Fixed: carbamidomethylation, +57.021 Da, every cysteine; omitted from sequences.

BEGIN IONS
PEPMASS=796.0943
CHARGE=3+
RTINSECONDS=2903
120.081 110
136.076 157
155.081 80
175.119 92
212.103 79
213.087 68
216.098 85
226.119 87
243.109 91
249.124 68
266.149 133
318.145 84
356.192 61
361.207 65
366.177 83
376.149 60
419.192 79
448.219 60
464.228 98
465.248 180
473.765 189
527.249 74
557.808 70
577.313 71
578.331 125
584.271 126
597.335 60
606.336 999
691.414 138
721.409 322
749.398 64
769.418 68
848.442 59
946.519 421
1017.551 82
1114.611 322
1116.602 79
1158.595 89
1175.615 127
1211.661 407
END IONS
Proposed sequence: PGPNVLLNQQNPPAPQPQHLAR (confidence 99%)
Modified residues: none
Chemical formula: C105H168N34O30
Calculated monoisotopic mass: 2385.2666 Da
Precursor mass error: -2.3 ppm
Matched intensity: 78%
Bonds covered: 11 of 21
Species: Homo sapiens
Stretches of unproven order: P1-G2, P3-N4, N8-N11, P15-Q16, P17-A21
Ions assigned: 175.119: y1 | 721.409: y6 | 361.207: y6 2+ | 946.519: y8 | 473.765: y8 2+ | 1017.551: y9 | 1114.611: y10 | 557.808: y10 2+ | 1211.661: y11 | 606.336: y11 2+ | 848.442: y15 2+ | 1116.602: y20 2+ | 155.081: b2 | 366.177: b4 | 465.248: b5 | 578.331: b6 | 691.414: b7 | 1175.615: b11 | 448.219: b5-NH3 | 1158.595: b11-NH3 | 212.103: int(PN) | 226.119: int(PQ) | 243.109: int(NQ) | 266.149: int(PPA) | 356.192: int(LNQ)

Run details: The sample under study is from Homo sapiens. The technique used to fragment the peptides was HCD.